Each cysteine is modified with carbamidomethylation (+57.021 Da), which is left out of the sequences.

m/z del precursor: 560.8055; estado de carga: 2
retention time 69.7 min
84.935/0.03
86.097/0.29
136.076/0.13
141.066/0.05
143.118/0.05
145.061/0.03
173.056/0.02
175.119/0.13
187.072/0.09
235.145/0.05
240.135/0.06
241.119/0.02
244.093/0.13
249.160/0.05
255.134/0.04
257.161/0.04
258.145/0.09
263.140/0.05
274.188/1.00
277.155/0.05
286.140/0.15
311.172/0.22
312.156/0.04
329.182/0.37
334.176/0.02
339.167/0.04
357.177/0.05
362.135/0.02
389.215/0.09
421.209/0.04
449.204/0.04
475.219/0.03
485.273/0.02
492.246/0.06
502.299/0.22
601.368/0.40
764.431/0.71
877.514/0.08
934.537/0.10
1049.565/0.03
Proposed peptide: ADGLYVLDVR, probability 99%
PTMs: none; Monoisotopic mass: 1119.5924 Da; Precursor mass error: +3.6 ppm; Matched intensity: 85%; Cleavages seen: 9 of 9; Species: Methanococcus maripaludis; Measured neutral mass: 1119.596 Da; Order not fixed by the main ion series: none
Peaks accounted for: 86.10 (immonium L/I), 136.08 (immonium Y), 145.06 (internal-DG-CO), 173.06 (internal-DG), 175.12 (y1), 187.07 (b2), 235.15 (internal-YV-CO), 244.09 (b3), 249.16 (internal-LY-CO), 257.16 (y2-NH3), 263.14 (internal-YV), 274.19 (y2), 277.16 (internal-LY), 286.14 (internal-DGL), 329.18 (a4), 334.18 (internal-GLY), 339.17 (b4-H2O), 357.18 (b4), 389.22 (y3), 449.20 (internal-DGLY), 485.27 (y4-NH3), 502.30 (y4), 601.37 (y5), 764.43 (y6), 877.51 (y7), 934.54 (y8), 1049.57 (y9)

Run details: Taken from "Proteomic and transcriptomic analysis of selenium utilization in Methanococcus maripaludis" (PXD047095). The sample was sourced from Methanococcus maripaludis. The study asks which genes and proteins of the methanogenic archaeon Methanococcus maripaludis respond to selenium supply. Five replicate cultures grown with selenite (culture 0) were serially passaged eight times in selenium-free medium (cultures 1 to 8), and the proteome and transcriptome of selenium-adequate and selenium-depleted cells were compared. Selenium sources and putative transporter mutants were further tested with a reporter strain. Sample conditions: strain: JJ (DSM 2067); genome: CP026606; material: cells; medium: McSe medium. Proteins were cut into peptides with trypsin. How were the spectra acquired? On Q Exactive, using HCD.